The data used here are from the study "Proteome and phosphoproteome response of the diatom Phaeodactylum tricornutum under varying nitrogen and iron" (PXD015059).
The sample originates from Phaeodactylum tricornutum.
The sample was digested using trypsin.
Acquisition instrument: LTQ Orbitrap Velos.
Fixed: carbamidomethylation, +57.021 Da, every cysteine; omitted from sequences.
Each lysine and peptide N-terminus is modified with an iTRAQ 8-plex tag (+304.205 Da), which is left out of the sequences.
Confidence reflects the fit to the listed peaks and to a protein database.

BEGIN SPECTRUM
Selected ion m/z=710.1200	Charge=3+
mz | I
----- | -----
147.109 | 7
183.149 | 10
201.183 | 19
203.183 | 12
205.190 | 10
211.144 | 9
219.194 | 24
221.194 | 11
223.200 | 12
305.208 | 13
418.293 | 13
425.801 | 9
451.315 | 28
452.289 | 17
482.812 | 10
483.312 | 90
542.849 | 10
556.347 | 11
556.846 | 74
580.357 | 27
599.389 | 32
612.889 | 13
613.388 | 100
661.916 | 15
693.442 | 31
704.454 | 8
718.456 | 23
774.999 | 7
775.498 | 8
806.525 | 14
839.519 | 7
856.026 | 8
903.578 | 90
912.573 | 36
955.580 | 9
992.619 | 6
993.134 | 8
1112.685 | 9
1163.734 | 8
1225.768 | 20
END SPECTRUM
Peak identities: 451.315 y1, 580.357 y2, 693.442 y3, 806.525 y4, 903.578 y5, 452.289 y5++, 1163.734 y7, 856.026 y9++, 418.293 b1, 425.801 b2++, 483.312 b3++, 1112.685 b4, 556.846 b4++, 1225.768 b5, 613.388 b5++, 661.916 b6++, 718.456 b7++, 774.999 b8++, 839.519 b9++, 183.149 internal LP-CO, 211.144 internal LP, 305.208 tag ion, 775.498 b8++ 13C
Best match: LKDFLPLLEK (high, 99%)
Modified residues: only the fixed ones
Formula: C80[13C]21H170N21[15N]3O24
Error: -2.5 ppm
Share of listed intensity explained: 72%
Cleavages seen: 9 of 9
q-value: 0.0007